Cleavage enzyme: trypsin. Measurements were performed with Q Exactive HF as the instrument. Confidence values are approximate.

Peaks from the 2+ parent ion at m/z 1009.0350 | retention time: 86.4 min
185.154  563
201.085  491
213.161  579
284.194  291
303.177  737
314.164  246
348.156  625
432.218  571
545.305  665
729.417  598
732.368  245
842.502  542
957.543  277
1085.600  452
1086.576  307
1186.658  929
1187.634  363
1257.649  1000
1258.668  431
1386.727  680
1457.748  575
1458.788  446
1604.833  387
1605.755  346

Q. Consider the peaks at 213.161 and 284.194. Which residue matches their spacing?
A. A difference of 71.033 is observed; it matches alanine (A), residue mass 71.037.

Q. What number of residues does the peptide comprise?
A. Number of residues: 18.

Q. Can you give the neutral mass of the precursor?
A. M = (m/z − 1.00728) × 2 = 2016.055 Da.

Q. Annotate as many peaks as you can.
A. 303.177 y2 +QR | 432.218 y3 +E | 545.305 y4 +I | 729.417 y6 +AI | 842.502 y7 +I | 957.543 y8 +D | 1085.600 y9 +Q | 1186.658 y10 +T | 1386.727 y12 +EA | 1457.748 y13 +A | 1604.833 y14 +F | 213.161 b2 +VL | 284.194 b3 +A | 201.085 int AE | 348.156 int AEF

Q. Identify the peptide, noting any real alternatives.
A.
* VLAEFAEATQDIAIIEQR (confident, 99%)

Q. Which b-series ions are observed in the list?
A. b2 and b3.

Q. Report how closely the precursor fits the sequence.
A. Compared with the calculated m/z (1009.0337), the error amounts to +1.3 ppm.

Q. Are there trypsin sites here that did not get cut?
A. None present.

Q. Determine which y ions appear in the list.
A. y2, y3, y4, y6, y7, y8, y9, y10, y12, y13 and y14.